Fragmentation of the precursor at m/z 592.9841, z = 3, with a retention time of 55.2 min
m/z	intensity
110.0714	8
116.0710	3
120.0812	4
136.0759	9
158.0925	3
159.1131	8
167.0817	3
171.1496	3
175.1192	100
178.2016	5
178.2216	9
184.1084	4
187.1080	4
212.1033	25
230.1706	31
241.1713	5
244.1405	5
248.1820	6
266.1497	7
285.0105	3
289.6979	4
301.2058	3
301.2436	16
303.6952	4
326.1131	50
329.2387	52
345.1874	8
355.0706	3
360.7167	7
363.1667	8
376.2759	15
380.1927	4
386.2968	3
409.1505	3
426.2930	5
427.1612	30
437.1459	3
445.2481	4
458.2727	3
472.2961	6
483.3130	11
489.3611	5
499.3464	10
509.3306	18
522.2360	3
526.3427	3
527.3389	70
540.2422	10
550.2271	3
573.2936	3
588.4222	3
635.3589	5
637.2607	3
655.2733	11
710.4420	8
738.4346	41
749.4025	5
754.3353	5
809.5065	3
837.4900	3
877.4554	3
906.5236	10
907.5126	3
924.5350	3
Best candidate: [TMT6plex]-VPTPNVSVVDLTC[Trioxidation]R
Confidence in the match: very likely, 90%
Runners-up: none found
Error: +0.8 ppm
Explained intensity: 74%
Cleavages seen: 11 of 13
Peak assignments:
158.0925 y1-NH3+
159.1131 internal-VS-CO
175.1192 y1+
184.1084 internal-PN-CO
187.1080 internal-VS
212.1033 internal-PN
230.1706 tag ion
301.2436 a1+
326.1131 y2+
329.2387 b1+
409.1505 y3-H2O+
426.2930 b2+
427.1612 y3+
499.3464 a3+
509.3306 b3-H2O+
522.2360 y4-H2O+
527.3389 b3+
540.2422 y4+
637.2607 y5-H2O+
655.2733 y5+
710.4420 a5+
738.4346 b5+
754.3353 y6+
906.5236 b7-H2O+
907.5126 b7-NH3+
924.5350 b7+

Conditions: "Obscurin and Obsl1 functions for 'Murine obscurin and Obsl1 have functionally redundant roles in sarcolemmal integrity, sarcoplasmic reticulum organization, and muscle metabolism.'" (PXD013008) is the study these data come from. Species of origin: Mus musculus. Recorded for this sample: run type: fraction series; material: soleus muscle. Proteins were proteolysed with trypsin. Recorded with HCD fragmentation (instrument: LTQ Orbitrap Elite).